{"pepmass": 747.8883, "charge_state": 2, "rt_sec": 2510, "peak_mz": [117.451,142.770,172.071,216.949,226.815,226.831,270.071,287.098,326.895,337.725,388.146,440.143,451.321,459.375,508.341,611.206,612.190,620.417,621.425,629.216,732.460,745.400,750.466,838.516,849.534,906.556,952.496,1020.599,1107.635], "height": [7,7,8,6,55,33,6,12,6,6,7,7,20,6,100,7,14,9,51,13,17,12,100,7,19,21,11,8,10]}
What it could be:
#1 NGDTSNGVELGK(tmtpro) - high, 99%
Mods: a TMTpro tag on K12; Formula: C55[13C]7H104N16[15N]2O24; Precursor error: -1.7 ppm; Share of listed intensity explained: 67%; Bond coverage: 10 of 11; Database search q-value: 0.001; Neutral mass: 1493.762 Da
Peaks accounted for: [(451.321, "y1"), (508.341, "y2"), (621.425, "y3"), (750.466, "y4"), (849.534, "y5"), (906.556, "y6"), (1020.599, "y7"), (1107.635, "y8"), (172.071, "b2"), (287.098, "b3"), (388.146, "b4"), (732.460, "y4-18"), (270.071, "b3-17"), (629.216, "b7-17")]

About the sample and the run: Proteins were cut into peptides with trypsin. MS instrument: Orbitrap Fusion Lumos.